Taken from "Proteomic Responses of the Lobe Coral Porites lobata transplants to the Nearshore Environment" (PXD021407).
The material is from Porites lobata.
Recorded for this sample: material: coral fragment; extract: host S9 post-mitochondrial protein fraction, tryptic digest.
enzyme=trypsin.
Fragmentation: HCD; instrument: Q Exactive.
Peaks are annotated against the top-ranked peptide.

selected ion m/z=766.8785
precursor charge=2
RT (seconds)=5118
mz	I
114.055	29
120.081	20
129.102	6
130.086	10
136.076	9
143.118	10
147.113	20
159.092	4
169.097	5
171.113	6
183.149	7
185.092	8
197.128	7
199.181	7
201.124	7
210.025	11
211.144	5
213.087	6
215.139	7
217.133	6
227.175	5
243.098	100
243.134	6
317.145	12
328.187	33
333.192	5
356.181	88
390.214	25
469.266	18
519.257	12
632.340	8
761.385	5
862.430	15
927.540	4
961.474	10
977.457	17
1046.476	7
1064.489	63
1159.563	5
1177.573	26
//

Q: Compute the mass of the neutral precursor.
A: 1531.742 Da, the result of (m/z minus 1.00728) times 2.

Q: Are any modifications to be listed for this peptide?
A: Yes. To report: acetylation on the N-terminus.

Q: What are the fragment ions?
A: y1+ +K (147.113); y2+ +W (333.192); y3+ +G (390.214); y4+ +E (519.257); y5+ +L (632.340); y6+ +E (761.385); y7+ +T (862.430); y8+ +D (977.457); y9+ +S (1064.489); y10+ +L (1177.573); b1+ +(+42.01)-A (114.055); b2+ +E (243.098); b3+ +L (356.181); b4+ +L (469.266); y1-H2O+ (129.102); y1-NH3+ (130.086); y9-H2O+ (1046.476); y10-H2O+ (1159.563); a3+ (328.187); LL-CO internal (199.181); LS internal (201.124); EL-CO internal (215.139); LL internal (227.175); EL internal (243.134); W immonium (159.092)

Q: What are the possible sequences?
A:
1) (+42.01)-AELLSDTELEGWK (confidence 0.99)

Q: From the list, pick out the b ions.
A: b1, b2, b3 and b4.

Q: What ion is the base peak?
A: The signal at m/z 243.098 corresponds to b2+, namely the first 2 residues (AE), charge 1+.

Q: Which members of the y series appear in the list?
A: y1, y2, y3, y4, y5, y6, y7, y8, y9 and y10.